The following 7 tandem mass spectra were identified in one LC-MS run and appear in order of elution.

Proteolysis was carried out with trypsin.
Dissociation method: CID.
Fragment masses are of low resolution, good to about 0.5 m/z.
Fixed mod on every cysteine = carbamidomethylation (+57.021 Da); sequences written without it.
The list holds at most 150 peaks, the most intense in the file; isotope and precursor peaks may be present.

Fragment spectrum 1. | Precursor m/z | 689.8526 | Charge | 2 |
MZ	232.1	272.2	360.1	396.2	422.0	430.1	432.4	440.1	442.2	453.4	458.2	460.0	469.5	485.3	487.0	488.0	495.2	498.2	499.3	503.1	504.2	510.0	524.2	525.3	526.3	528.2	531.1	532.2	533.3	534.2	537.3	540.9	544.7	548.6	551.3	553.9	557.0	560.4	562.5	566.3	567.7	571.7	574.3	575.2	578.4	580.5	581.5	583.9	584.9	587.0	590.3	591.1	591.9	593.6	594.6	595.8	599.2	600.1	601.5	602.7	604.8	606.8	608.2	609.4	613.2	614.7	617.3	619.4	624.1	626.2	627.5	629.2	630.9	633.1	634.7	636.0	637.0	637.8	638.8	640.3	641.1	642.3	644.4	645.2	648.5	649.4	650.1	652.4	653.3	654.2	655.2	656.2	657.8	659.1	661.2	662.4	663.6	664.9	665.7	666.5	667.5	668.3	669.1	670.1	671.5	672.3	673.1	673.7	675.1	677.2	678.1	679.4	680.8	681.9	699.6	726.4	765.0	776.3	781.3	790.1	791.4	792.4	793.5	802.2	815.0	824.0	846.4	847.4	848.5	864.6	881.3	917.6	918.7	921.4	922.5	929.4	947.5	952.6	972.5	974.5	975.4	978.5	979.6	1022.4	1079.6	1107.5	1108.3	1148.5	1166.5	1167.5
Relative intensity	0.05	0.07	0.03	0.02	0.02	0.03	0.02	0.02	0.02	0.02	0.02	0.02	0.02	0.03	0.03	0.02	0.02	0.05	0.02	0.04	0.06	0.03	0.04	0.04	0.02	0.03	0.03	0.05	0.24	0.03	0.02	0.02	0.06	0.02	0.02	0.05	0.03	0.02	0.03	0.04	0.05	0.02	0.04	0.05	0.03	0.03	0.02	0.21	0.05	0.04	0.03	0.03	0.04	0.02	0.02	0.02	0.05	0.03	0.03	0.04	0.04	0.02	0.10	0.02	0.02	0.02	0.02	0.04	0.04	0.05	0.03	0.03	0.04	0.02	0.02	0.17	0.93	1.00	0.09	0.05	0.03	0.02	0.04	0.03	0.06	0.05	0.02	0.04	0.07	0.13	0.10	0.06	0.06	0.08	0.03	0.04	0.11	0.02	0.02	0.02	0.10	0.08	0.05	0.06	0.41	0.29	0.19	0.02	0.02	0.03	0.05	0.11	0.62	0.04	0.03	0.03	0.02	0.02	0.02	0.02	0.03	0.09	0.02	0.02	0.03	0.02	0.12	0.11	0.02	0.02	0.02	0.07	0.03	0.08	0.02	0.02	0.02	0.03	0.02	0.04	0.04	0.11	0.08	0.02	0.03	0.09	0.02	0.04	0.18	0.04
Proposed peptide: IVSGTEVCTTVGR
Estimated probability: 98%
Modifications: only the fixed ones; Molecular formula: C56H99N17O21S; Calculated monoisotopic mass: 1377.6922 Da; Precursor error: -1.1 ppm; Order taken from the database: I1-V2, G4-T5, V7-C8, T9-V11, G12-R13
Fragment ions: 232.1 = y2, 272.2 = a3, 533.3 = y5, 534.2 = y5 isotope, 583.9 = y11^2, 680.8 = precursor-H2O^2, 792.4 = y7, 793.5 = y7 isotope, 846.4 = b8, 921.4 = y8, 922.5 = y8 isotope, 1079.6 = y10, 1148.5 = y11-H2O, 1166.5 = y11, 1167.5 = y11 isotope

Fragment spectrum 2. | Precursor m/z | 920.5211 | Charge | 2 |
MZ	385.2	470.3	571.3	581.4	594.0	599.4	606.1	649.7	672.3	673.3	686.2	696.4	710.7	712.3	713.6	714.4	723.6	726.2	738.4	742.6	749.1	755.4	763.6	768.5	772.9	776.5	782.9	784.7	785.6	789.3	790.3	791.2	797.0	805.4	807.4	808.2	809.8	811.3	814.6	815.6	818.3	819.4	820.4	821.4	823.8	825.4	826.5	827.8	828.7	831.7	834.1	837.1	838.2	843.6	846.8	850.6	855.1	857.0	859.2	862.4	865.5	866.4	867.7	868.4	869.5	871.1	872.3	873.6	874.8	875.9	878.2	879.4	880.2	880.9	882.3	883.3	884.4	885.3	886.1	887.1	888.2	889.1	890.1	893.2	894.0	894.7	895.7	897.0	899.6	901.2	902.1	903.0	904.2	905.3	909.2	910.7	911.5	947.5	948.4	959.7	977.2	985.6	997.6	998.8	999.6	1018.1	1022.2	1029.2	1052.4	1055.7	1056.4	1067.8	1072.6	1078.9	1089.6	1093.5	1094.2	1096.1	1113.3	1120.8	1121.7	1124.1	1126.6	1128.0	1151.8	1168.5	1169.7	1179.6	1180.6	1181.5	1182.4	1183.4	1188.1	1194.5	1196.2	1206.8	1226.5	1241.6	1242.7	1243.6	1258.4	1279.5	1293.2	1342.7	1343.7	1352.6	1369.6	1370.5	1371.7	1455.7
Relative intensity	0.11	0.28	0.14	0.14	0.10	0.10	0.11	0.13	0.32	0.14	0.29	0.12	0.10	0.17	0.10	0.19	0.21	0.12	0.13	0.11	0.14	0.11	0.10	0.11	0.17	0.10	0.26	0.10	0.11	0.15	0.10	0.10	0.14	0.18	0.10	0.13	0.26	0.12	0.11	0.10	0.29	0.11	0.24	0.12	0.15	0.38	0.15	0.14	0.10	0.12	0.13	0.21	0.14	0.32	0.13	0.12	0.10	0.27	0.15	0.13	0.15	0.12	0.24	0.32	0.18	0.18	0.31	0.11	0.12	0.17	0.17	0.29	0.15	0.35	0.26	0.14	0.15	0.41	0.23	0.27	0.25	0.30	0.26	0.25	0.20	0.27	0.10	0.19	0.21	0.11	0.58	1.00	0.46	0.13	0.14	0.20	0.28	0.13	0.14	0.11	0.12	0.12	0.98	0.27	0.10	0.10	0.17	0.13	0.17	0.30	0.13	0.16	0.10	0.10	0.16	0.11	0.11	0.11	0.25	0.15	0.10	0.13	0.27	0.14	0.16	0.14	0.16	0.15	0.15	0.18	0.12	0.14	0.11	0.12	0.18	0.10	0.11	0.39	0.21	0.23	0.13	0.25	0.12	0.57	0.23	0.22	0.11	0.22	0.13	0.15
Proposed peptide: AISLLTDEPEVTTPLLK
Estimated probability: 99%
Modifications: none; Molecular formula: C83H142N18O28; Calculated monoisotopic mass: 1839.0241 Da; Precursor error: +1.9 ppm; Order taken from the database: I2-L4, P9-V11, P14-K17
Fragment ions: 385.2 = b4, 470.3 = y4, 571.3 = y5, 581.4 = b6-H2O, 672.3 = y6, 673.3 = y6 isotope, 696.4 = b7-H2O, 714.4 = b7, 825.4 = b8-H2O, 826.5 = b8-H2O isotope, 885.3 = y16^2, 911.5 = precursor-H2O^2, 997.6 = y9, 998.8 = y9 isotope, 1126.6 = y10, 1168.5 = b11, 1241.6 = y11, 1242.7 = y11 isotope, 1342.7 = y12, 1343.7 = y12 isotope, 1352.6 = b13-H2O, 1455.7 = y13

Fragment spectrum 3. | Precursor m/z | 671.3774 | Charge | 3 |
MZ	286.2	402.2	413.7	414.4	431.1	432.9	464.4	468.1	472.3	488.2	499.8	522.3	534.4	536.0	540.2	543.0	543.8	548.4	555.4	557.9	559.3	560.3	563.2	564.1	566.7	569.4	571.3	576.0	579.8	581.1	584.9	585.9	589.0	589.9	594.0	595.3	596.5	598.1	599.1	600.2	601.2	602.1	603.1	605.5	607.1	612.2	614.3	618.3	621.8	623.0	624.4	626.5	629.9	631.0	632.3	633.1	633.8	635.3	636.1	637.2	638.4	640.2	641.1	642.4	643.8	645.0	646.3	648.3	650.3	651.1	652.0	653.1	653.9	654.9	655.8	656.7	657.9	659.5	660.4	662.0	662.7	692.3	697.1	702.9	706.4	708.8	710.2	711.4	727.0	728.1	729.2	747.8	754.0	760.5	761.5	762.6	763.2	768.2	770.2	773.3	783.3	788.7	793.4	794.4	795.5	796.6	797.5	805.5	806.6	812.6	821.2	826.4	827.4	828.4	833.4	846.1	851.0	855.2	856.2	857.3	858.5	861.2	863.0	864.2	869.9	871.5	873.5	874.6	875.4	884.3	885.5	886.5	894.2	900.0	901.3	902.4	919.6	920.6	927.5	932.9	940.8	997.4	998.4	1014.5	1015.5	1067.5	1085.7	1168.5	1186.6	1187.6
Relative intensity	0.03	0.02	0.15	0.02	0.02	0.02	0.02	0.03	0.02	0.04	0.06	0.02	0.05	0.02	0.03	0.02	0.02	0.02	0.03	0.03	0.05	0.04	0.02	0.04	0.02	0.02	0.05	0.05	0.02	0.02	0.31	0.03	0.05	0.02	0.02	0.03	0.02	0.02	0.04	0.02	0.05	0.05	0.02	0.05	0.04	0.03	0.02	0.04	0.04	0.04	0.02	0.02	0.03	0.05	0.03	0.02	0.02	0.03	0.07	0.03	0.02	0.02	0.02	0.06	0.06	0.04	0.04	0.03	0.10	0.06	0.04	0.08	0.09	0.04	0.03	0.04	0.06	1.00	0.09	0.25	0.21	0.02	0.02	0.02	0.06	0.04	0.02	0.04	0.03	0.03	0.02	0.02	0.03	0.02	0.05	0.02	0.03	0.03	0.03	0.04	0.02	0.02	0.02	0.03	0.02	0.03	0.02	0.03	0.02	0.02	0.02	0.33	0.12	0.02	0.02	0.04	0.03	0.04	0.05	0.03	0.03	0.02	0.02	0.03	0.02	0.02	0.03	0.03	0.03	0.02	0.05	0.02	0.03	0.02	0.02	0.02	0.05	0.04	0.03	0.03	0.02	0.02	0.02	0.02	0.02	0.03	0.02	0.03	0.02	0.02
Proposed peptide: VWVGQDSLLSTPAVSAIIR
Estimated probability: 90%
Modifications: none; Molecular formula: C91H150N24O27; Calculated monoisotopic mass: 2011.1102 Da; Precursor error: +0.1 ppm; Order taken from the database: V1-W2, V3-L8, P12-V14, S15-R19
Fragment ions: 286.2 = b2, 413.7 = y8^2, 559.3 = y5, 584.9 = b11-H2O^2, 826.4 = y8, 827.4 = y8 isotope, 885.5 = b8, 886.5 = b8 isotope, 927.5 = y9, 998.4 = b9, 1186.6 = b11

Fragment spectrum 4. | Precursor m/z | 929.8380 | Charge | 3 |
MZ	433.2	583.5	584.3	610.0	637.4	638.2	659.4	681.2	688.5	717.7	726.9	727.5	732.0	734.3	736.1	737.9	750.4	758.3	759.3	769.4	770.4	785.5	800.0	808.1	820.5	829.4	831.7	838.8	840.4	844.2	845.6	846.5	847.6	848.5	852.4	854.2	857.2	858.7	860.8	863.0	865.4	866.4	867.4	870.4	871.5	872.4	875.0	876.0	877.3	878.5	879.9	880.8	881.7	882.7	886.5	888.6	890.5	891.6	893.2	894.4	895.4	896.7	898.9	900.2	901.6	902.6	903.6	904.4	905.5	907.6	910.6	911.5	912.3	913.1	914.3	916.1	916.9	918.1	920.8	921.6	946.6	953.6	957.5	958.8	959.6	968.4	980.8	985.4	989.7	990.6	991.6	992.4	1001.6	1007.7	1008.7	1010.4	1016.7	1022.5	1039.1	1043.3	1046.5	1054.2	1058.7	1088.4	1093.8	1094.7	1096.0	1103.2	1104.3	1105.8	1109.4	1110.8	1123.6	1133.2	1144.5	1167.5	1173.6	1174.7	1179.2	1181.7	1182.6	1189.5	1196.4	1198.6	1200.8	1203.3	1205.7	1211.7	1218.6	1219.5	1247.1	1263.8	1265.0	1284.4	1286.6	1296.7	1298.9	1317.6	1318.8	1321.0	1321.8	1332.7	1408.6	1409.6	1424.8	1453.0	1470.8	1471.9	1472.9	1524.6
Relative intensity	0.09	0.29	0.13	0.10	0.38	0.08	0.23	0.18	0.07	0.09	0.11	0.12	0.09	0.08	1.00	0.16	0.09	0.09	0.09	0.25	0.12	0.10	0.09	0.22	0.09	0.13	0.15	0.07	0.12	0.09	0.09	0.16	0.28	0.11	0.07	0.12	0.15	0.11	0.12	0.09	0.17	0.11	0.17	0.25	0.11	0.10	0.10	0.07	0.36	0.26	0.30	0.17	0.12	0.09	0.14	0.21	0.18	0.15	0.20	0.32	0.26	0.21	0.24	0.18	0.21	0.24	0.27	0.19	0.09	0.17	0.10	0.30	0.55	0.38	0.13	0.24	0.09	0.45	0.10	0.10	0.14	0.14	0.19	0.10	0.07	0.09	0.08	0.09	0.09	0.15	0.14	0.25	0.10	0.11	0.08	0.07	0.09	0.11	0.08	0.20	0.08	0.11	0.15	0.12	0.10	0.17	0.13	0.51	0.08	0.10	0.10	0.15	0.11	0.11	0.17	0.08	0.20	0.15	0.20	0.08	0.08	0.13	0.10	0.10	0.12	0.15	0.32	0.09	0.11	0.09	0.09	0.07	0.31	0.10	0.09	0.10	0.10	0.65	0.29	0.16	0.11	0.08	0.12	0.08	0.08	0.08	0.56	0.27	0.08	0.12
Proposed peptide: TDGYMIKPQALVPSLDTSTWPLLLK
Estimated probability: 99%
Modifications: none; Molecular formula: C129H207N29O37S; Calculated monoisotopic mass: 2786.4928 Da; Precursor error: -0.2 ppm; Order taken from the database: T1-G3, Y4-M5, K7-Q9, A10-L11, P13-S14, P21-L23, L24-K25
Fragment ions: 583.5 = y5, 584.3 = y5 isotope, 659.4 = b12^2, 681.2 = b6, 736.1 = y13^2, 769.4 = y6, 770.4 = y6 isotope, 785.5 = y14^2, 808.1 = b15^2, 838.8 = y22^3, 865.4 = b16^2, 870.4 = y7, 871.5 = y7 isotope, 877.3 = y16^2, 916.1 = b17^2, 957.5 = y8, 1054.2 = y19^2, 1058.7 = y9, 1103.2 = b20^2, 1110.8 = y20^2, 1173.6 = y10, 1174.7 = y10 isotope, 1218.6 = b11, 1219.5 = b11 isotope, 1265.0 = b23^2, 1286.6 = y11, 1317.6 = b12, 1318.8 = b12 isotope, 1470.8 = y13, 1471.9 = y13 isotope

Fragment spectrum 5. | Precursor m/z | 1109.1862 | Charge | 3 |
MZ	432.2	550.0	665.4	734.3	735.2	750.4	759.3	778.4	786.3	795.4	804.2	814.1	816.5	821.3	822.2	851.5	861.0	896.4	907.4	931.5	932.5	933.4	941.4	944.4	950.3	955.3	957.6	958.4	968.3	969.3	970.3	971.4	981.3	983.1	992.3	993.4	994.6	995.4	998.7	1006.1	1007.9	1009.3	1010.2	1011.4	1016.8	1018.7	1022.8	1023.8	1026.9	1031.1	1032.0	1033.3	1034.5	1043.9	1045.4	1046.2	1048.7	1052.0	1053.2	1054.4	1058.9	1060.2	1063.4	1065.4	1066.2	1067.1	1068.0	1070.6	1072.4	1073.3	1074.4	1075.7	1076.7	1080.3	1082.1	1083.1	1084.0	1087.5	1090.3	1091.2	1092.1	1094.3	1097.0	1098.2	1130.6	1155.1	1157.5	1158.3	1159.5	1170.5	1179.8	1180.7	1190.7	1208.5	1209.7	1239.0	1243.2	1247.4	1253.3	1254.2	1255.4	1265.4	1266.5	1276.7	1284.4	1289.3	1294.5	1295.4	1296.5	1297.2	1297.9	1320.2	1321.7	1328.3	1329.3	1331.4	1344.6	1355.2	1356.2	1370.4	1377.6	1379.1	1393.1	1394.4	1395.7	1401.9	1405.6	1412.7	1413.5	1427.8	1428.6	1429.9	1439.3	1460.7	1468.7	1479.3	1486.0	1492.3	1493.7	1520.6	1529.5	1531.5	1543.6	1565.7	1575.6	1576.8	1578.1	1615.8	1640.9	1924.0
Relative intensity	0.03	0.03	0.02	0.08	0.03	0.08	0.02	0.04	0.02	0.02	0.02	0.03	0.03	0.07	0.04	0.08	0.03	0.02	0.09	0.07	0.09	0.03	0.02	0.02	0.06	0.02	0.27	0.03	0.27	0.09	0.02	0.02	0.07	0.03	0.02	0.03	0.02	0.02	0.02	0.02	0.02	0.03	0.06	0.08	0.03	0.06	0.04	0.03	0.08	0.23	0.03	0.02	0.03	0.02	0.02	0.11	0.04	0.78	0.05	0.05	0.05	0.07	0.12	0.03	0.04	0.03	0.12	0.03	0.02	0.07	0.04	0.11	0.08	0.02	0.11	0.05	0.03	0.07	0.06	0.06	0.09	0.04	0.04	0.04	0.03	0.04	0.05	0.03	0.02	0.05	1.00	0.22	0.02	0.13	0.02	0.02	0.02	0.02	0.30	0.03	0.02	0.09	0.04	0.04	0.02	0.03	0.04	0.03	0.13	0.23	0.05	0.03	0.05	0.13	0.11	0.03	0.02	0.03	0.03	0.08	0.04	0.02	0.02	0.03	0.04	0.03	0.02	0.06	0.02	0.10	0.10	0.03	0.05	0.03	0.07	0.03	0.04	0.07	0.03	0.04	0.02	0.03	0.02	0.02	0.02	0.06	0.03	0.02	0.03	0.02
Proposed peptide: GDPSDDFSFPSLFPDAMRPVTDPVANLFDR
Estimated probability: 99%
Modifications: none; Molecular formula: C149H217N37O48S; Calculated monoisotopic mass: 3324.5397 Da; Precursor error: -0.9 ppm; Order taken from the database: G1-D2, P3-D5, P14-D15, A16-M17, R18-D22, P23-R30
Fragment ions: 734.3 = b7, 750.4 = y13^2, 821.3 = b8, 822.2 = b8 isotope, 851.5 = y15^2, 931.5 = y8, 957.6 = y17^2, 968.3 = b9, 969.3 = b9 isotope, 1031.1 = y18^2, 1052.0 = y28^3, 1065.4 = b10, 1087.5 = y19^2, 1179.8 = y21^2, 1253.3 = y22^2, 1265.4 = b12, 1266.5 = b12 isotope, 1296.5 = y23^2 or b24^2, 1370.4 = y24^2, 1427.8 = y25^2

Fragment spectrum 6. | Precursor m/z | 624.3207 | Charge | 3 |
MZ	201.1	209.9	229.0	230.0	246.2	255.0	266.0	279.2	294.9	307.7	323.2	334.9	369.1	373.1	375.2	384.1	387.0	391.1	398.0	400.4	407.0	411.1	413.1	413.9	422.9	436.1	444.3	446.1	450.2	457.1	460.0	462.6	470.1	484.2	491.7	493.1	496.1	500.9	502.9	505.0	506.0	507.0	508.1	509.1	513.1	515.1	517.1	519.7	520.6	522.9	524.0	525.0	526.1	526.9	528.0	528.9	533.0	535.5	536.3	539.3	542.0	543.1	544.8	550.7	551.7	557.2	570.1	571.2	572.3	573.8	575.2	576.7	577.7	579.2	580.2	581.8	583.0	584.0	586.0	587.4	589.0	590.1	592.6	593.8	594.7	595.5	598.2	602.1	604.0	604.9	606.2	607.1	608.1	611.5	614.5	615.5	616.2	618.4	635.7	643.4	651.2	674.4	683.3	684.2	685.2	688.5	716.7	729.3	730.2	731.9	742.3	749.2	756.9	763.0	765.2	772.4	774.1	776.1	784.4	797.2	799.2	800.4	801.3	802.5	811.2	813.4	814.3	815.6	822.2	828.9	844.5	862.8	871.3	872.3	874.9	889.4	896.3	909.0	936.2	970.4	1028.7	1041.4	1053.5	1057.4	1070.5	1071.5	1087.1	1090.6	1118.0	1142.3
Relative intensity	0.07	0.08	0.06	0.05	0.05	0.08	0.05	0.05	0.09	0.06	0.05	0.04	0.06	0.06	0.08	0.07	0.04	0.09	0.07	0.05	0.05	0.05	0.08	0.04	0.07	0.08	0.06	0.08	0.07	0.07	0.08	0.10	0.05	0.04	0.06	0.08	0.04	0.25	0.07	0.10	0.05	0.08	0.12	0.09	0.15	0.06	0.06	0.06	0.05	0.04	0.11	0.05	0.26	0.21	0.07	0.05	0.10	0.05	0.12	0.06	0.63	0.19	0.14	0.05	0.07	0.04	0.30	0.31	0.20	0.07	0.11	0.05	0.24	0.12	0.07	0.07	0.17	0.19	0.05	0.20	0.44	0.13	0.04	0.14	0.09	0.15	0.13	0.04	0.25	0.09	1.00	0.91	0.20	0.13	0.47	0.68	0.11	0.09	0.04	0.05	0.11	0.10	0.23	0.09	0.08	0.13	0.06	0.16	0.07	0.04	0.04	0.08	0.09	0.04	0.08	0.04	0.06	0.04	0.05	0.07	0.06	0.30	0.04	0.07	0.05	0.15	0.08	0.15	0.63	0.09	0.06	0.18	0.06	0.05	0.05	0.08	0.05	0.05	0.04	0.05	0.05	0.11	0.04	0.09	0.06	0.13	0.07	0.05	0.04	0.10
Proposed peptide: DLLDILMDAAADPAAEVK
Estimated probability: 99%
Modifications: none; Molecular formula: C81H135N19O29S; Calculated monoisotopic mass: 1869.9394 Da; Precursor error: +0.5 ppm; Order taken from the database: D1-L2, L3-D4, D8-A9, P13-A14
Fragment ions: 246.2 = y2, 375.2 = y3, 446.1 = y4, 457.1 = b4, 500.9 = b9^2, 536.3 = b10^2, 570.1 = b5, 614.5 = y6, 618.4 = precursor-H2O^3, 651.2 = y13^2, 683.3 = b6, 684.2 = b6 isotope, 729.3 = y7, 730.2 = y7 isotope, 800.4 = y8, 801.3 = y8 isotope, 822.2 = y16^2, 862.8 = b17^2, 1057.4 = y11, 1071.5 = b10

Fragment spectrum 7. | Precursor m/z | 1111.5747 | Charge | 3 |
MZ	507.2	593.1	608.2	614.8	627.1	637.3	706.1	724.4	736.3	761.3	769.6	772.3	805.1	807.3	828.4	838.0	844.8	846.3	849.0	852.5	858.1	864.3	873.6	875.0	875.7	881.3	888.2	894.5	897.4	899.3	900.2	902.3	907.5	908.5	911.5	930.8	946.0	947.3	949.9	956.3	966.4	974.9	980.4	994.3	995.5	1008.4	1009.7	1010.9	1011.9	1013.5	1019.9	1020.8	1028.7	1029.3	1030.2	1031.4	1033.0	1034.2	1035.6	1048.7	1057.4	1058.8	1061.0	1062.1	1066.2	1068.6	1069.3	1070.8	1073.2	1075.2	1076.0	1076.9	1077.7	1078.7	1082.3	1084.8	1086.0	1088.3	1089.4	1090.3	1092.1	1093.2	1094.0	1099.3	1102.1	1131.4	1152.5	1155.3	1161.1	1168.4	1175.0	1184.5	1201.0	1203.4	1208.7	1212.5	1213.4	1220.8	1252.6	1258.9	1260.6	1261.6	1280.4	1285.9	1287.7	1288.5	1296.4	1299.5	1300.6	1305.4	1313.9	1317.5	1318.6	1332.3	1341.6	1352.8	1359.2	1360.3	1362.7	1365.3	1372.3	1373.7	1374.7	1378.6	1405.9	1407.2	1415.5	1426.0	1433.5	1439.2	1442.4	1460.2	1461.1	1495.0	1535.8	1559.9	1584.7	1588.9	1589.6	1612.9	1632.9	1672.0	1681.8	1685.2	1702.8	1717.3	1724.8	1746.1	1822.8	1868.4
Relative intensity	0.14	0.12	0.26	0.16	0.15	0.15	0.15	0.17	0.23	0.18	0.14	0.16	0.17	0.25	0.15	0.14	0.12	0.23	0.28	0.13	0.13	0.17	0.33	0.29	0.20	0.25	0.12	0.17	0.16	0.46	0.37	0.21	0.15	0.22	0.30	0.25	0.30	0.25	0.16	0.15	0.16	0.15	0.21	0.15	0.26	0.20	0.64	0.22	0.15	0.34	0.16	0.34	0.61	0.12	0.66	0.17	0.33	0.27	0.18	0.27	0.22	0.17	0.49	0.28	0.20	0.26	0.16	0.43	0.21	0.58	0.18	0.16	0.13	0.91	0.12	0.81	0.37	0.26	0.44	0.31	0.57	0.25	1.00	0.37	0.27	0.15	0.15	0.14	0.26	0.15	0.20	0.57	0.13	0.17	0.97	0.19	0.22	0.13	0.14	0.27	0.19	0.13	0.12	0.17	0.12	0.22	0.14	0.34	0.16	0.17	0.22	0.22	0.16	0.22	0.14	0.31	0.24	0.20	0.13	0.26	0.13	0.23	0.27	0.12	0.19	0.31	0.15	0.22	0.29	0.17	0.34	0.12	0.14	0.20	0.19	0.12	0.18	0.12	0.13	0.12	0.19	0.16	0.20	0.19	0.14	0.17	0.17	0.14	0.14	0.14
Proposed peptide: QLLLTTAGLGEYISGAILFEETLYQSTTDGK
Estimated probability: 90%
Modifications: none; Molecular formula: C150H238N34O51; Calculated monoisotopic mass: 3331.7075 Da; Precursor error: -1.6 ppm; Order taken from the database: Q1-L4, A7-L9, G10-Y12, S14-A16, I17-T22, T27-K31
Fragment ions: 608.2 = y6, 736.3 = y7, 899.3 = y8, 908.5 = y16^2 or b18^2, 911.5 = b9, 980.4 = y18^2, 1161.1 = b22^2, 1208.7 = b23-H2O^2, 1260.6 = b12, 1261.6 = b12 isotope, 1299.5 = b24^2, 1332.3 = y25^2, 1373.7 = b13, 1407.2 = b26^2, 1433.5 = y27^2, 1588.9 = b16